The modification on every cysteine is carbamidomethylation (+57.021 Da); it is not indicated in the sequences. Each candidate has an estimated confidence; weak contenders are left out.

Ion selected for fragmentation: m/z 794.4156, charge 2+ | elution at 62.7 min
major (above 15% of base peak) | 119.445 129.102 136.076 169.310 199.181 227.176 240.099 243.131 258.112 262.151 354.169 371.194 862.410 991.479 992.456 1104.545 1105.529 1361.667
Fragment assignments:
y2 +SR: 262.151
y7: 862.410
y8 +E: 991.479
y9 +L: 1104.545
y11 +EQ: 1361.667
b2 +II: 227.176
a2: 199.181
internal-IEQ: 371.194
Putative IDs:
1. IIEQLEEQTLESR 90%
Chemical formula: C67H114N18O26
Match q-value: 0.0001
Species: Streptococcus pneumoniae
Stretches of unproven order: E3-Q4, E7-E11, S12-R13

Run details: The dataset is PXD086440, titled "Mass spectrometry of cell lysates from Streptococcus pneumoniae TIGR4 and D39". Organisms in this study: Streptococcus pneumoniae TIGR4 and Streptococcus pneumoniae D39. Filtered lysates separated on Superdex 75 SEC; fractions 4-5 concentrated (10 kDa cutoff), run on 12% SDS-PAGE, Coomassie-stained bands excised and trypsin-digested; LC-MS/MS on Q Exactive HF. Conditions of this sample: strain: TIGR4; genotype: wild type; material: cell lysate; extract: size-exclusion fractions 4-5, >10 kDa, SDS-PAGE band. Digested with trypsin. The instrument in this experiment was Q Exactive HF.